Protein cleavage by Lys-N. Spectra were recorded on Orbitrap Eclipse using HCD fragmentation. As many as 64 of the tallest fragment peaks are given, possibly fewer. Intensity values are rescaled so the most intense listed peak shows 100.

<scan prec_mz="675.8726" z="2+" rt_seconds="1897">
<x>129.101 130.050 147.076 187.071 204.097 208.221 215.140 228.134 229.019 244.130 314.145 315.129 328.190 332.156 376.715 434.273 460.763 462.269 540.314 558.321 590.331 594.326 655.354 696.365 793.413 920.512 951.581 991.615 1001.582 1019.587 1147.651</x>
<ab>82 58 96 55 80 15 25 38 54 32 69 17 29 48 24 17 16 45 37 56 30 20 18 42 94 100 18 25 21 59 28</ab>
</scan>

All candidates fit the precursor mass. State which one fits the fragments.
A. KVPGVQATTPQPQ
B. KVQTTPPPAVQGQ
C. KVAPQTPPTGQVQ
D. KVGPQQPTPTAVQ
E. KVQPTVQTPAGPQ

B

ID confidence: confident, 99%
Explained peaks: {"y1": 147.076, "y2": 204.097, "y3": 332.156, "y7": 696.365, "y8": 793.413, "b5": 558.321, "b6^2+": 328.190, "b7^2+": 376.715, "b9": 920.512, "b9^2+": 460.763, "b10": 1019.587, "b11": 1147.651, "y1-NH3": 130.050, "y2-NH3": 187.071, "y3-H2O": 314.145, "y3-NH3": 315.129, "b5-H2O": 540.314, "b10-H2O": 1001.582, "b12-NH3^2+": 594.326, "int. VQ": 228.134, "int. PPPAV": 462.269, "int. PPPAVQ": 590.331}